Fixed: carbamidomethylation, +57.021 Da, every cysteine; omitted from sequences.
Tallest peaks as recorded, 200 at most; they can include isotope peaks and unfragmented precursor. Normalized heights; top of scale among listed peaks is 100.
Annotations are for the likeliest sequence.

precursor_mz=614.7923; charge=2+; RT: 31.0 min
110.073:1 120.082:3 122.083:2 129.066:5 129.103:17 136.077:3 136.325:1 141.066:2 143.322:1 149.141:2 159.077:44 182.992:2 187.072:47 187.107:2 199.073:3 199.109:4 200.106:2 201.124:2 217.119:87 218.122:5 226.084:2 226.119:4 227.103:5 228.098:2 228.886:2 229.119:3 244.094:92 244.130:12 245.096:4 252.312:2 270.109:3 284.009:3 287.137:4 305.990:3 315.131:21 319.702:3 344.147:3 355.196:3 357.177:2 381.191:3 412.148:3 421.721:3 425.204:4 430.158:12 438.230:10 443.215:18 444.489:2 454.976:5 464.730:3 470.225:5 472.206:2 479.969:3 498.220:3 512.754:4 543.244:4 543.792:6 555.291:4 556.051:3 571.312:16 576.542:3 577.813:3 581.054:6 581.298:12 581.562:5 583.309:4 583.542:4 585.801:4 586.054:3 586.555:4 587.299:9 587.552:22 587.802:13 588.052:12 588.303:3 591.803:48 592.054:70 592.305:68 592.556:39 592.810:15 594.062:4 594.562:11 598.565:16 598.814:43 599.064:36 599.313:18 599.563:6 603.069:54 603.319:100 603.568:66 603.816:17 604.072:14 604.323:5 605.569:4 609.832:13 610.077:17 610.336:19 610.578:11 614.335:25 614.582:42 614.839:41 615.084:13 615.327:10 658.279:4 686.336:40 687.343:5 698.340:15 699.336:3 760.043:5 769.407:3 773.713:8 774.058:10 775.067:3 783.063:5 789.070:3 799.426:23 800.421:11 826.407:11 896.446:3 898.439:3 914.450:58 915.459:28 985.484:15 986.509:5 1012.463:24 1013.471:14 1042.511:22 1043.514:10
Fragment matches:
- 244.094: b3
- 217.119: y2
- 914.450: y8
- 187.072: b2
- 159.077: a2
- 686.336: y6
- 915.459: y8 M+1
- 1012.463: b10
- 799.426: y7
- 1042.511: y10
- 315.131: b4
- 443.215: y4
- 571.312: y5
- 985.484: y9
- 1013.471: b10 M+1
- 430.158: b5
- 1043.514: y10 M+1
- 687.343: y6 M+1
- 470.225: internal DKPE
- 218.122: y2 M+1
- 245.096: b3 M+1
- 512.754: y10-H2O^2+
- 199.109: y2-H2O
- 287.137: a4
- 543.244: b6
- 425.204: y4-H2O
- 498.220: b10-NH3^2+
- 344.147: internal DLD
- 355.196: internal KPE
- 412.148: b5-H2O
- 896.446: y8-H2O
- 357.177: internal GADL
- 200.106: internal AGA
- 226.084: b3-H2O
Hits:
  DAGADLDKPEPT: 99%
Error: +6.6 ppm
Share of listed intensity explained: 35%
Taxon: Homo sapiens
Measured neutral mass: 1227.570 Da

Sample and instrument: Sample organism: Homo sapiens. The method of fragmentation was HCD.